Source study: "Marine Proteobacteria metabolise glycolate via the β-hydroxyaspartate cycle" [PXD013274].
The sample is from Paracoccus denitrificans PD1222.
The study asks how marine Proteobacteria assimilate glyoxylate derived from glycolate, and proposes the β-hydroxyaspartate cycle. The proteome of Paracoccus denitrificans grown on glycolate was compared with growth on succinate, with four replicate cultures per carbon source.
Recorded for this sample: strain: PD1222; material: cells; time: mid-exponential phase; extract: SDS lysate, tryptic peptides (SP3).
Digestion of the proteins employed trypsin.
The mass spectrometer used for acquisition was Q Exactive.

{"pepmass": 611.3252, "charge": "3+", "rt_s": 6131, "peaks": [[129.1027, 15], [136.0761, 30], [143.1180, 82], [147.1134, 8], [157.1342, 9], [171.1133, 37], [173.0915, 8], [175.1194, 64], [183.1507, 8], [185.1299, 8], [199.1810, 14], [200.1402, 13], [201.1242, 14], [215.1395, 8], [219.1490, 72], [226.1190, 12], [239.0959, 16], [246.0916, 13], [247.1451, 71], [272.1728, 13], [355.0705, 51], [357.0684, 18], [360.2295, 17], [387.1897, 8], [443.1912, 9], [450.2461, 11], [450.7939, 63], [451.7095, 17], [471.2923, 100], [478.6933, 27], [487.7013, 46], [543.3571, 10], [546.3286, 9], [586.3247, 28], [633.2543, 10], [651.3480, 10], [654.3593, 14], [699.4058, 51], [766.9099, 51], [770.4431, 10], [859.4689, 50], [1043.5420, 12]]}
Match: FVILGGAMGDTALDPAGVK
ID confidence: probable, 90%
Modified residues: none; Precursor error: -0.7 ppm; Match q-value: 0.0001; Protein match: Large ribosomal subunit protein uL10 (rplJ, A1B013); Residues: 103-121
Annotation: 471.2923: y5, 219.1490: a2, 247.1451: b2, 699.4058: y7, 586.3247: y6, 360.2295: b3, 129.1027: y1-H2O, 226.1190: int(PAG), 1043.5420: y11, 770.4431: y8, 147.1134: y1